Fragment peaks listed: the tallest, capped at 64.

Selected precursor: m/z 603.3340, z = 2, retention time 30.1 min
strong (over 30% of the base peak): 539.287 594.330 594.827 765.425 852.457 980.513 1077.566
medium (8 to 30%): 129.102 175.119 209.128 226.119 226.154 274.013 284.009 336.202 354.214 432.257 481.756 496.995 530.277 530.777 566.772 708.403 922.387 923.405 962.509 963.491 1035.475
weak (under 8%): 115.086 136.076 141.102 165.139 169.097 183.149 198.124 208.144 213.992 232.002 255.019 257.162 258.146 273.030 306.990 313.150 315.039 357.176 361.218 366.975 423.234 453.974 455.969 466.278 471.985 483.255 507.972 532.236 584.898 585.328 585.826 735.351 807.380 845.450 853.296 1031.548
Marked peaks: 175.119: y1+ | 361.218: y3+ | 432.257: y4+ | 708.403: y6+ | 765.425: y7+ | 852.457: y8+ | 980.513: y9+ | 1077.566: y10+ | 539.287: y10++ | 226.154: b2+ | 354.214: b3+ | 845.450: b8+ | 1031.548: b10+ | 257.162: y2-NH3+ | 962.509: y9-H2O+ | 963.491: y9-NH3+ | 481.756: y9-H2O++ | 530.277: y10-H2O++ | 530.777: y10-NH3++ | 208.144: b2-H2O+ | 209.128: b2-NH3+ | 336.202: b3-H2O+ | 594.330: p-H2O++ | 594.827: p-NH3++ | 198.124: int PQ-CO | 226.119: int PQ | 258.146: int SGL | 313.150: int PQS | 483.255: int PQSGL | 136.076: immonium Y
Assignment: KPQSGLYASVR
Probability: 0.99
Could also be: -
Mods: none | Formula: C53H88N16O16 | Calculated monoisotopic mass: 1204.6564 Da | Precursor mass error: -2.5 ppm | Protein: Centrosomal protein of 162 kDa (CEP162, Q5TB80) | Residues: 501-511 | Order not shown by the fragments: L6-Y7, S9-V10

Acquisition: The sample under study is from Homo sapiens. Proteins were cut into peptides with trypsin. Dissociation method: HCD.